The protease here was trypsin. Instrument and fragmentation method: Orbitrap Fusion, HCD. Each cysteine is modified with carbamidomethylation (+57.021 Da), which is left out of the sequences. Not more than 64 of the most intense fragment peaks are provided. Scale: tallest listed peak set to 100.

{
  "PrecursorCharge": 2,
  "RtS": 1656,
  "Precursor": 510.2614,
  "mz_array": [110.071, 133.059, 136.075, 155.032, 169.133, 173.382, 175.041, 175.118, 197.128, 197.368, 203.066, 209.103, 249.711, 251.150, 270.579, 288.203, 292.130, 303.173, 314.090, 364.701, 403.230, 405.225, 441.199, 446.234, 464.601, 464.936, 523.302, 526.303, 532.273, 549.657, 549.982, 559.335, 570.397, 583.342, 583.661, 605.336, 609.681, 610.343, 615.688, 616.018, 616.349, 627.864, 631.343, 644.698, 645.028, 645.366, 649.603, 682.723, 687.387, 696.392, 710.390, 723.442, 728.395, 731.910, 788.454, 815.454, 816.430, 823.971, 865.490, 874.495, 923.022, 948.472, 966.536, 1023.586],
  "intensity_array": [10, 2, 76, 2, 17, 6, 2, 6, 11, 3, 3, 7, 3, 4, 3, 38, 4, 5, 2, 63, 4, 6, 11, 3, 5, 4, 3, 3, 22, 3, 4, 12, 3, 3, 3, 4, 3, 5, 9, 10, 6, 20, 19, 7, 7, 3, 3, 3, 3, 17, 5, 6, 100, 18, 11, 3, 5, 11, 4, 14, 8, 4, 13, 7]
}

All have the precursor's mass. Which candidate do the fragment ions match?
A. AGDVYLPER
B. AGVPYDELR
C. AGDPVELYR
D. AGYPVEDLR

Choice D (AGYPVEDLR). The b and y ion matches total 3 for A, 5 for B, 3 for C and 10 for D.

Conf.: 99%
Labelled peaks: [(728.395, "y6"), (136.075, "imm. Y"), (364.701, "y6(2+)"), (288.203, "y2"), (532.273, "y4"), (631.343, "y5"), (169.133, "PV-CO internal"), (197.128, "PV internal"), (441.199, "PVED internal"), (175.118, "y1"), (710.390, "y6-H2O"), (292.130, "b3"), (948.472, "y8"), (403.230, "y3"), (446.234, "y7(2+)")]